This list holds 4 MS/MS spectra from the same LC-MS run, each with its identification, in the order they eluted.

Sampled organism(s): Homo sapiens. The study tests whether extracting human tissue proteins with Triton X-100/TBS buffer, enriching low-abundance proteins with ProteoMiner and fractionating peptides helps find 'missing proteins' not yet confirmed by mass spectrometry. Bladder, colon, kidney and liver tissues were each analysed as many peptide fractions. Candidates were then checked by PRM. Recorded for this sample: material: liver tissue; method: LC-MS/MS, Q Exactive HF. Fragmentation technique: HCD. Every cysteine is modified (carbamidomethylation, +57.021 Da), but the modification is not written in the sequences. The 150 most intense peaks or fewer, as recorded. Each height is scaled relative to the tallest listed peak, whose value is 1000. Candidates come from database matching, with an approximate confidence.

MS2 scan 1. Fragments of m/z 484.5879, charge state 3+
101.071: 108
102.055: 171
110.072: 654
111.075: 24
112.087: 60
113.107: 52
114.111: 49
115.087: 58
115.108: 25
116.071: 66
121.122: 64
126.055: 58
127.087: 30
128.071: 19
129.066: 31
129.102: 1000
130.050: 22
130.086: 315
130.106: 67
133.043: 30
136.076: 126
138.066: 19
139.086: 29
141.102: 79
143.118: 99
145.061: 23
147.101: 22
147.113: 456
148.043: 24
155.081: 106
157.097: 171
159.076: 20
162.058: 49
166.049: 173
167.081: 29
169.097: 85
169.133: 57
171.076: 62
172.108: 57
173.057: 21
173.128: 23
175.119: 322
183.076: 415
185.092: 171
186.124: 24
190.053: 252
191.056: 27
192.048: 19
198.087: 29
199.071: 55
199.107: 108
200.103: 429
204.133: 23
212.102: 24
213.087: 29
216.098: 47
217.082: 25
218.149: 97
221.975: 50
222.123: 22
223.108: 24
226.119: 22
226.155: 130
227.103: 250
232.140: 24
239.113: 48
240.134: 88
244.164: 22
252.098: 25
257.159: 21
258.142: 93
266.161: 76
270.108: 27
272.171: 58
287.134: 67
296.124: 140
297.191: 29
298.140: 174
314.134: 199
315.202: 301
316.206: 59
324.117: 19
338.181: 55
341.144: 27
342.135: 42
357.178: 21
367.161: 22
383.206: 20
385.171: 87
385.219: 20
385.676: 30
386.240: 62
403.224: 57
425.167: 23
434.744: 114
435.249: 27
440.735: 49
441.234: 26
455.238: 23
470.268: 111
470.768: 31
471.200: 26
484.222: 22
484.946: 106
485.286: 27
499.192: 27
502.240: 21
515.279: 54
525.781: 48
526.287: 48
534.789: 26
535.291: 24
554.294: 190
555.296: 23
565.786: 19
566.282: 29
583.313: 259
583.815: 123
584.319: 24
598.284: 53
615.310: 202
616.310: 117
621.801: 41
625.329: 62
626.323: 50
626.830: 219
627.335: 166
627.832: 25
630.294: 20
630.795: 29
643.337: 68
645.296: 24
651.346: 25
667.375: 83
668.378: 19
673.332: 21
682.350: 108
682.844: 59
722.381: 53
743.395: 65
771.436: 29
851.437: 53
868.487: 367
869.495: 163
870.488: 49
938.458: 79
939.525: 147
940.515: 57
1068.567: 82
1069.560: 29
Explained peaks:
147.113 → y1 +K
218.149 → y2 +A
315.202 → y3 +P
386.240 → y4 +A
515.279 → y5 +E
258.142 → y5^2
643.337 → y6 +Q
771.436 → y7 +K
868.487 → y8 +P
434.744 → y8^2
939.525 → y9 +A
470.268 → y9^2
1068.567 → y10 +E
534.789 → y10^2
583.313 → y11^2 +P
626.830 → y12^2 +S
200.103 → b2 +AQ
287.134 → b3 +S
129.102 → y1-H2O
130.086 → y1-NH3
297.191 → y3-H2O
625.329 → y6-H2O
525.781 → y10-H2O^2
682.350 → y13-NH3^2
183.076 → b2-NH3
270.108 → b3-NH3
367.161 → b4-NH3
172.108 → a2
240.134 → int APA
296.124 → int SPE-H2O
298.140 → int PEA
314.134 → int SPE
385.171 → int SPEA
554.294 → int PKQEA
651.346 → int PEAPKQ
101.071 → imm Q
102.055 → imm E
130.106 → y1-H2O 13C
316.206 → y3 13C
435.249 → y8^2 13C
470.768 → y9^2 13C
526.287 → y10-H2O^2 13C
535.291 → y10^2 13C
555.296 → int PKQEA 13C
583.815 → y11^2 13C
584.319 → y11^2 13C2
627.335 → y12^2 13C
627.832 → y12^2 13C2
869.495 → y8 13C
Proposed peptide: AQSPEAPKQEAPAK (99%)
Stretches of unproven order: A1-Q2

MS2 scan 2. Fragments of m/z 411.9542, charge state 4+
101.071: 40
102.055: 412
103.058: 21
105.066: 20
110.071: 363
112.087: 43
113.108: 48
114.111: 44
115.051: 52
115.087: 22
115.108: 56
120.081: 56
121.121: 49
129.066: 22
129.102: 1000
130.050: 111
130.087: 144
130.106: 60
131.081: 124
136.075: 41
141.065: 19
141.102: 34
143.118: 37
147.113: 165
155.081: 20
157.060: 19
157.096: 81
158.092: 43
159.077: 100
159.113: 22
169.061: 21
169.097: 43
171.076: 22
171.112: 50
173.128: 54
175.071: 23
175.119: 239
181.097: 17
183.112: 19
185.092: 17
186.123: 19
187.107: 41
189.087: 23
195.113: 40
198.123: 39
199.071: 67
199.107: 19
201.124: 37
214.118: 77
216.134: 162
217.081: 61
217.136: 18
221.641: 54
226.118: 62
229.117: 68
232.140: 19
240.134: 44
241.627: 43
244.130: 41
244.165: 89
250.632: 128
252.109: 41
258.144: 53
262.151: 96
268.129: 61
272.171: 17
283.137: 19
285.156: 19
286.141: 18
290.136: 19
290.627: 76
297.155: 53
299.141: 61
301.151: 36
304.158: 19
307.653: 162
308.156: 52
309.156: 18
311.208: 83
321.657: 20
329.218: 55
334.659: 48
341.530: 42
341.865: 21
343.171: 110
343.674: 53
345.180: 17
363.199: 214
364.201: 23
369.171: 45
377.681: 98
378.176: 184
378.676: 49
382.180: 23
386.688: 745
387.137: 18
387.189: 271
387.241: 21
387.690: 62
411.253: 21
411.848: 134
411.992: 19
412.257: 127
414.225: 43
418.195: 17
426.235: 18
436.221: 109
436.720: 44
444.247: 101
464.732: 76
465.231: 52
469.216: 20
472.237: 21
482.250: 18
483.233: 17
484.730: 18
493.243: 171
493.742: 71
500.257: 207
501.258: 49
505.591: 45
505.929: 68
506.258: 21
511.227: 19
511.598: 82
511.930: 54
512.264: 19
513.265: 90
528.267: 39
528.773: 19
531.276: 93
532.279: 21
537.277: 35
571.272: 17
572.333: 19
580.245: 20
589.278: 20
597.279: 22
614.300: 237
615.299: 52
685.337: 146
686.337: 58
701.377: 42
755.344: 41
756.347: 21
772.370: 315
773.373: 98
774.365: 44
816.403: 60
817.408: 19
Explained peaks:
175.119 → y1 +R
262.151 → y2 +S
363.199 → y3 +T
500.257 → y4 +H
250.632 → y4^2
614.300 → y5 +N
307.653 → y5^2
685.337 → y6 +A
343.171 → y6^2
229.117 → y6^3
772.370 → y7 +S
386.688 → y7^2
436.221 → y8^2 +V
464.732 → y9^2 +G
493.243 → y10^2 +G
216.134 → b2 +SK
329.218 → b3 +I
444.247 → b4 +D
531.276 → b5 +S
774.365 → b8 +EGG
158.092 → y1-NH3
482.250 → y4-H2O
483.233 → y4-NH3
241.627 → y4-H2O^2
597.279 → y5-NH3
299.141 → y5-NH3^2
334.659 → y6-NH3^2
755.344 → y7-NH3
377.681 → y7-H2O^2
378.176 → y7-NH3^2
484.730 → y10-NH3^2
198.123 → b2-H2O
199.107 → b2-NH3
311.208 → b3-H2O
426.235 → b4-H2O
513.265 → b5-H2O
321.657 → b6-H2O^2
115.051 → int GG
129.102 → int GV-CO
131.081 → int SA-CO
141.065 → int SA-H2O
157.096 → int GV
159.077 → int SA
159.113 → int VS-CO
169.097 → int VS-H2O
171.076 → int TS-H2O
187.107 → int VS
189.087 → int TS
199.071 → int SE-H2O
214.118 → int GGV
217.081 → int SE
226.118 → int GVS-H2O
240.134 → int VSA-H2O
244.130 → int GVS
252.109 → int NH
258.144 → int VSA
301.151 → int GGVS
102.055 → imm E
110.071 → imm H
112.087 → imm R-NH3
103.058 → imm E 13C
130.106 → int GV-CO 13C
217.136 → b2 13C
308.156 → y5^2 13C
343.674 → y6^2 13C
364.201 → y3 13C
378.676 → y7-NH3^2 13C
387.189 → y7^2 13C
387.690 → y7^2 13C2
436.720 → y8^2 13C
465.231 → y9^2 13C
493.742 → y10^2 13C
501.258 → y4 13C
532.279 → b5 13C
615.299 → y5 13C
686.337 → y6 13C
756.347 → y7-NH3 13C
773.373 → y7 13C
Proposed peptide: SKIDSEGGVSANHTSR (99%)
Stretches of unproven order: S1-K2

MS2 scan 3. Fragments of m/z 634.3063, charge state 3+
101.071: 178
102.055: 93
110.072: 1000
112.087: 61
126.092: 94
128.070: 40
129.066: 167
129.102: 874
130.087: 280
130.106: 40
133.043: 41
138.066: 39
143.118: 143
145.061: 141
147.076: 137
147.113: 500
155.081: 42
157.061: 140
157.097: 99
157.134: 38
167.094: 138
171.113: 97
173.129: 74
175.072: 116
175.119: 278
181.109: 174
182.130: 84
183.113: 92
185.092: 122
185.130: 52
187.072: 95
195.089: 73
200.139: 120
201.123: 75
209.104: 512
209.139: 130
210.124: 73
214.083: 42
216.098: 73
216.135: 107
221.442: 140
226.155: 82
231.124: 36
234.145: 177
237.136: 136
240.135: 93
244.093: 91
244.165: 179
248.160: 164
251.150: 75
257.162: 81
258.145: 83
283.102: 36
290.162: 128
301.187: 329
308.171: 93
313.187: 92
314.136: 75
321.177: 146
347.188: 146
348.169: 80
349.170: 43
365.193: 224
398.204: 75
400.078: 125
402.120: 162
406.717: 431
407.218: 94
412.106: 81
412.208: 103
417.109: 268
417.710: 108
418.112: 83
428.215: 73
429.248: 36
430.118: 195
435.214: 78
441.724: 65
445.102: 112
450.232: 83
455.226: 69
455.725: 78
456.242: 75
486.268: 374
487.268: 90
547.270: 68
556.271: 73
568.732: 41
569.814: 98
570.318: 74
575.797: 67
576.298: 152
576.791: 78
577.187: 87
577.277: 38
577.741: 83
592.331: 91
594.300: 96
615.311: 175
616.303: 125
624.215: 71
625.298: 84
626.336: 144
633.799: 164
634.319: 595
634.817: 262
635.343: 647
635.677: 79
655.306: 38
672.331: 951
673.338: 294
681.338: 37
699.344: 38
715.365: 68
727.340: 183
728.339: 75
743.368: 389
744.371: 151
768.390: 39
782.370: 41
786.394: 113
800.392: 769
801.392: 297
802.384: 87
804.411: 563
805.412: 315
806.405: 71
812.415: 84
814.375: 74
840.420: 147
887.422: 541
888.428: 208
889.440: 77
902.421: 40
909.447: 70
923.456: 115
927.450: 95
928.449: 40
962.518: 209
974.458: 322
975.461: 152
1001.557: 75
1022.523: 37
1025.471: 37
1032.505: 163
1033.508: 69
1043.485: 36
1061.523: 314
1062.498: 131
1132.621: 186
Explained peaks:
147.113 → y1 +K
244.165 → y2 +P
301.187 → y3 +G
429.248 → y4 +Q
486.268 → y5 +G
615.311 → y6 +E
672.331 → y7 +G
743.368 → y8 +A
800.392 → y9 +G
887.422 → y10 +S
974.458 → y11 +S
616.303 → y14^2 +GLS
902.421 → y20^2
185.092 → b2 +PS
313.187 → b3 +K
157.097 → b3^2
428.215 → b4 +N[+0.9840]
556.271 → b5 +Q
727.340 → b8 +GGG
840.420 → b9 +L
927.450 → b10 +S
129.102 → y1-H2O
130.087 → y1-NH3
226.155 → y2-H2O
655.306 → y7-NH3
435.214 → y10-H2O^2
1043.485 → y12-H2O
909.447 → b10-H2O
455.226 → b10-H2O^2
699.344 → a8
216.098 → int SGA
240.135 → int GLS-H2O
244.093 → int GEG
258.145 → int GLS
101.071 → imm Q
102.055 → imm E
130.106 → y1-H2O 13C
455.725 → b10-H2O^2 13C
487.268 → y5 13C
673.338 → y7 13C
728.339 → b8 13C
744.371 → y8 13C
801.392 → y9 13C
888.428 → y10 13C
928.449 → b10 13C
975.461 → y11 13C
Proposed peptide: PSKN[+0.9840]QGGGLSSSGAGEGQGPK (95%); PSKNQ[+0.9840]GGGLSSSGAGEGQGPK (5%)
Same sequence; the site is what is uncertain.
Stretches of unproven order: none

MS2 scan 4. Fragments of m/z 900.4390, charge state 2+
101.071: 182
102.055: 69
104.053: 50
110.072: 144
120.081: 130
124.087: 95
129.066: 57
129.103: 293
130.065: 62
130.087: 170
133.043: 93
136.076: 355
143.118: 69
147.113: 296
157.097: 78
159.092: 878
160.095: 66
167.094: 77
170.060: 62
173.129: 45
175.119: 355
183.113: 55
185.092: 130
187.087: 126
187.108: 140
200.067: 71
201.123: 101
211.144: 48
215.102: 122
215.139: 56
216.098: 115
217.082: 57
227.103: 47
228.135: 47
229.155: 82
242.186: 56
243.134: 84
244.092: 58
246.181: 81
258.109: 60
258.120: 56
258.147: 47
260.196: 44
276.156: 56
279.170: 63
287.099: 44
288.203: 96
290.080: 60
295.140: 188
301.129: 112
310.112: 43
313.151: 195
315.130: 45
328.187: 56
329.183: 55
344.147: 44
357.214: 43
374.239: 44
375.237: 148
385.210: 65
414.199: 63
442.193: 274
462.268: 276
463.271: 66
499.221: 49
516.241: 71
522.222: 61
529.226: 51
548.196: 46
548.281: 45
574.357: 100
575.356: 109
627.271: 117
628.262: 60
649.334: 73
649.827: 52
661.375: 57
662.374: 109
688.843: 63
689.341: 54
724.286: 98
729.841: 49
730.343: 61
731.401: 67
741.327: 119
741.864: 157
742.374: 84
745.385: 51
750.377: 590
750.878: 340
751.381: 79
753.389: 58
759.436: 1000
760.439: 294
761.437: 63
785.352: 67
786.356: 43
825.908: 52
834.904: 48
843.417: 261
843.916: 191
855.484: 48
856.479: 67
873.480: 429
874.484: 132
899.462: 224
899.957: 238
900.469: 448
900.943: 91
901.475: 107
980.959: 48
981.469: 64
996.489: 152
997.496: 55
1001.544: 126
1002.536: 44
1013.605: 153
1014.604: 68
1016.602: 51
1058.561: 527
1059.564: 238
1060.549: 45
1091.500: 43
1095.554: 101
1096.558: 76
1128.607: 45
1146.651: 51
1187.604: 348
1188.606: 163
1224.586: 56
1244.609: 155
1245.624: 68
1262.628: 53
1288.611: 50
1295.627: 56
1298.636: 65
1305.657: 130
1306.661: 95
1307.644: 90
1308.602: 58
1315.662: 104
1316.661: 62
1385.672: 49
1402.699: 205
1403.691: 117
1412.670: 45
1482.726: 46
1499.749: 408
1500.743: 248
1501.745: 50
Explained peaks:
175.119 → y1 +R
288.203 → y2 +I
375.237 → y3 +S
462.268 → y4 +S
575.356 → y5 +L
759.436 → y7 +PS
873.480 → y8 +N
1001.544 → y9 +Q
1058.561 → y10 +G
1187.604 → y11 +E
1315.662 → y12 +Q
1402.699 → y13 +S
1499.749 → y14 +P
750.377 → y14^2
843.417 → y15^2 +W
301.129 → b2 +[+43.0058]-AW
1298.636 → y12-NH3
649.334 → y12-H2O^2
649.827 → y12-NH3^2
1385.672 → y13-NH3
1482.726 → y14-NH3
741.864 → y14-NH3^2
834.904 → y15-NH3^2
157.097 → int PS-CO
173.129 → int SL-CO
183.113 → int SL-H2O
185.092 → int PS
201.123 → int SL
216.098 → int SQ
258.109 → int QE
295.140 → int PSQ-H2O
313.151 → int PSQ
315.130 → int QEG
385.210 → int PSLS
442.193 → int PSQE
627.271 → int PSQEGQ
101.071 → imm Q
102.055 → imm E
159.092 → imm W
160.095 → imm W 13C
463.271 → y4 13C
750.878 → y14^2 13C
751.381 → y14^2 13C2
760.439 → y7 13C
761.437 → y7 13C2
843.916 → y15^2 13C
874.484 → y8 13C
1059.564 → y10 13C
1188.606 → y11 13C
1316.661 → y12 13C
1403.691 → y13 13C
1500.743 → y14 13C
1501.745 → y14 13C2
Proposed peptide: [+43.0058]-AWPSQEGQNPSLSSIR (99%)
Stretches of unproven order: P10-S11